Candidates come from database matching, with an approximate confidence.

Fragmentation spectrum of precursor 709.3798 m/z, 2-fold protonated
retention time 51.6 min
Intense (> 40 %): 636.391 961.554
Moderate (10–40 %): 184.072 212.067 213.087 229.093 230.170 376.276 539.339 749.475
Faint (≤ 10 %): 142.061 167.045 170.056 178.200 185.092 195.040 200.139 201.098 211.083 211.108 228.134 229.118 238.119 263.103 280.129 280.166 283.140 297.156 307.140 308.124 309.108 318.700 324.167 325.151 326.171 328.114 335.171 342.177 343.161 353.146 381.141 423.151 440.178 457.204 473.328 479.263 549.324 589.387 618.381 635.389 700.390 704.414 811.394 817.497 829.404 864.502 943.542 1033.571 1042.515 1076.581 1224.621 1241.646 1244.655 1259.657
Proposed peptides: {"NNLDPDLPYK[TMT6plex]": "near certain"}
Theoretical neutral mass: 1416.7452 Da | Precursor mass error: -0.1 ppm | Backbone bonds with an ion: 8 of 9 | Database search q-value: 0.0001 | Observed mass: 1416.745 Da | Stretches of unproven order: none
Peak identities: 185.092 int DP-28 | 200.139 int NL-28 | 201.098 a2 | 211.083 b2-18 | 212.067 b2-17 | 213.087 int DP | 228.134 int NL | 229.093 b2 | 229.118 int LD | 230.170 cleaved tag | 324.167 b3-18 | 325.151 b3-17 | 326.171 int LDP | 328.114 int DPD | 342.177 b3 | 343.161 int NLD | 376.276 y1 | 440.178 b4-17 | 457.204 b4 | 539.339 y2 | 618.381 y3-18 | 636.391 y3 | 749.475 y4 | 864.502 y5 | 943.542 y6-18 | 961.554 y6 | 1076.581 y7

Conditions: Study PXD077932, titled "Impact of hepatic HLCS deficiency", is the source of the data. Origin (species): Mus musculus. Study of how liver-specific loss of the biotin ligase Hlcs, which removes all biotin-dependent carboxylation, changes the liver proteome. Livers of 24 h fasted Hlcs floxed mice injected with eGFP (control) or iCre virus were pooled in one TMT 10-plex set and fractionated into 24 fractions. Conditions of this sample: run type: fraction series; material: liver; genotype: Hlcs floxed; time: 24 h fasted; tmt mix: eGFP-injected control and iCre-injected Hlcs liver knockout; fraction: 11. The enzyme used for digestion was trypsin. For these measurements the instrument was Orbitrap Fusion Lumos and fragmentation was done by HCD.